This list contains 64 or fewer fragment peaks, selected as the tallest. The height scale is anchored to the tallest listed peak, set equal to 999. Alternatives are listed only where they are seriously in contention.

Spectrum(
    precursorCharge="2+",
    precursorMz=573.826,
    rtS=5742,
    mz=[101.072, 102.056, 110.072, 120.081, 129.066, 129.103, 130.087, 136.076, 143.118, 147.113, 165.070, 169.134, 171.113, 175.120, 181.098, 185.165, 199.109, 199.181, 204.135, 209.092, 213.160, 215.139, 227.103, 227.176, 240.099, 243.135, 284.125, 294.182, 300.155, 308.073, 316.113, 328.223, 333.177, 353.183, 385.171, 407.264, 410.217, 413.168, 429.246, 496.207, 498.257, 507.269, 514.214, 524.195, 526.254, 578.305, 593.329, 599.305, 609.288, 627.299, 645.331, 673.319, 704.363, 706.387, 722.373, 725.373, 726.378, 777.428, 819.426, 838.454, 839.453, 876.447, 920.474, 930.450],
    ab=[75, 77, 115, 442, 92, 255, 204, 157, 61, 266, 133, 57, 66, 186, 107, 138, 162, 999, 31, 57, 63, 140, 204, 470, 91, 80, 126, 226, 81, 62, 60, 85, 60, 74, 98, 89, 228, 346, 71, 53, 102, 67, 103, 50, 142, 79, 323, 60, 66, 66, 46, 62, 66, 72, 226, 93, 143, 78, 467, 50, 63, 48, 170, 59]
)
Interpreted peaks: 199.181 [a2] | 227.176 [b2] | 819.426 [y7] | 120.081 [imm(F)] | 413.168 [internal PEGE] | 593.329 [y5] | 147.113 [y1] | 129.103 [y1-H2O] | 410.217 [y7++] | 294.182 [y2] | 722.373 [y6] | 227.103 [internal PE] | 130.087 [y1-NH3] | 920.474 [y8] | 199.109 [internal TP] | 526.254 [internal PEGEI] | 215.139 [internal LT] | 284.125 [internal PEG] | 181.098 [internal TP-H2O] | 385.171 [internal TPEG] | 407.264 [y3] | 328.223 [b3] | 300.155 [internal GEI] | 243.135 [internal EI] | 102.056 [imm(E)] | 704.363 [y6-H2O] | 171.113 [internal TP-CO] | 673.319 [internal PEGEIF] | 316.113 [internal EGE] | 209.092 [internal PE-H2O]
Proposed peptide: ILTPEGEIFK
How sure: 99%
Mods: none | Elemental formula: C54H87N11O16 | Calculated monoisotopic mass: 1145.6332 Da | Bonds covered: 7 of 9 | Protein's organism: Homo sapiens | Precursor neutral mass: 1145.637 Da | Residues whose order the peaks leave open: G6-E7

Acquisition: Sample source (organism): Homo sapiens. Digestion of the proteins employed trypsin. Precursor fragmentation: HCD.